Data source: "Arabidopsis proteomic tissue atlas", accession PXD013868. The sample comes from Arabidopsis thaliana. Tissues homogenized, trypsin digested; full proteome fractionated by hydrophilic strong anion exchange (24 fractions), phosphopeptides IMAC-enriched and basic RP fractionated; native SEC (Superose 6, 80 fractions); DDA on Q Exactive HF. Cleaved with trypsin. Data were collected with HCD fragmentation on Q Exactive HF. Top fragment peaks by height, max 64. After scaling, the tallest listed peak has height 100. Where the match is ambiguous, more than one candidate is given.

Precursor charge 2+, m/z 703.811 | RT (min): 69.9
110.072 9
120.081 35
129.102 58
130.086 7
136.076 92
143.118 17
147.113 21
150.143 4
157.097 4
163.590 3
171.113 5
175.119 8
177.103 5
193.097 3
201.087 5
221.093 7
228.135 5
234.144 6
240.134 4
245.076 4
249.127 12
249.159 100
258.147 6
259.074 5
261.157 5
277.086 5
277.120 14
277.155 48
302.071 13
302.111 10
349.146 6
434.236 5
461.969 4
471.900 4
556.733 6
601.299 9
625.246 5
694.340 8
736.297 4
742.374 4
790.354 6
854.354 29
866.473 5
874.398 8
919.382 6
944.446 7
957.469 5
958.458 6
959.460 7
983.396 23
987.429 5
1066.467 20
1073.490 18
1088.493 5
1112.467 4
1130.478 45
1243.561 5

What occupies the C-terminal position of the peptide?
Lysine, K.

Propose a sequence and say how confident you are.
YLFETQM[Oxidation]DESK, 0.99

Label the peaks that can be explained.
* 147.113 = y_1
* 234.144 = y_2
* 625.246 = y_5
* 854.354 = y_7
* 983.396 = y_8
* 1130.478 = y_9
* 1243.561 = y_10
* 277.155 = b_2
* 129.102 = y_1-H2O
* 130.086 = y_1-NH3
* 790.354 = y_7-CH4SO
* 1066.467 = y_9-CH4SO
* 1112.467 = y_9-H2O
* 556.733 = y_9-H2O²⁺
* 249.159 = a_2
* 245.076 = int. DE
* 261.157 = int. LF
* 277.120 = int. FE
* 120.081 = F immonium
* 136.076 = Y immonium

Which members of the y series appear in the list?
y1, y2, y5, y7, y8, y9 and y10.